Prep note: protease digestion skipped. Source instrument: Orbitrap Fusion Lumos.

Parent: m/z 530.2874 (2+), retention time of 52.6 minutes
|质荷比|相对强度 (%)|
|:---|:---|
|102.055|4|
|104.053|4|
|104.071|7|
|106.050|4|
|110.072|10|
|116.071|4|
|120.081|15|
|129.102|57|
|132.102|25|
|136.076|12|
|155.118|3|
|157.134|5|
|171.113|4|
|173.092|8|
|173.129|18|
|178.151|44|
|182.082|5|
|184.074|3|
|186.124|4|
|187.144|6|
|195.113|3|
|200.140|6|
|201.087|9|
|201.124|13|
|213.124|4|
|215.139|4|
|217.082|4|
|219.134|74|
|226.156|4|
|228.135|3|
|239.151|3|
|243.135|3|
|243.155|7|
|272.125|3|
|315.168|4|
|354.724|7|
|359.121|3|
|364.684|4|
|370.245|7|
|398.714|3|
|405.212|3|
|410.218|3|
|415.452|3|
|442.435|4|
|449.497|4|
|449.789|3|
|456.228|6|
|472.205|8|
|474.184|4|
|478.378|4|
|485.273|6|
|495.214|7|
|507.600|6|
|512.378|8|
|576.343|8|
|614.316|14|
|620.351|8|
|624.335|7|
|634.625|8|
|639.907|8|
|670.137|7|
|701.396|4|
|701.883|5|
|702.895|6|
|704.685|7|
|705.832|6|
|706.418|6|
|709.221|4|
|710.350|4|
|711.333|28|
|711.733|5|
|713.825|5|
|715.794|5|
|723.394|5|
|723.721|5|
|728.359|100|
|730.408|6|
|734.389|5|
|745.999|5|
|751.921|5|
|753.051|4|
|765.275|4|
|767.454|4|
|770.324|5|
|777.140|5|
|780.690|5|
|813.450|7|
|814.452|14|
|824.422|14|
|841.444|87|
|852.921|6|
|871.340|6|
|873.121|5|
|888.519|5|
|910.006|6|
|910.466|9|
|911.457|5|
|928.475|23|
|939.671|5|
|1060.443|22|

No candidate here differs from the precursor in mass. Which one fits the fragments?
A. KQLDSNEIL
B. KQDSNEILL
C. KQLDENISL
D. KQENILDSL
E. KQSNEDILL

Selected: C, KQLDENISL. Series b and y, matched ions: 5 for A, 2 for B, 9 for C, 4 for D and 2 for E.

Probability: 99%
Annotated peaks:
102.055,imm(E)
132.102,y(1)
200.140,int(NI-CO)
201.124,y(2)-H2O
219.134,y(2)
228.135,int(NI)
239.151,b(2)-H2O
315.168,int(NIS)
359.121,int(DEN)
364.684,b(6)++
370.245,b(3)
456.228,b(8)-NH3++
472.205,int(LDEN)
485.273,b(4)
614.316,b(5)
710.350,b(6)-H2O
711.333,b(6)-NH3
728.359,b(6)
813.450,a(7)
824.422,b(7)-NH3
841.444,b(7)
910.466,b(8)-H2O
911.457,b(8)-NH3
928.475,b(8)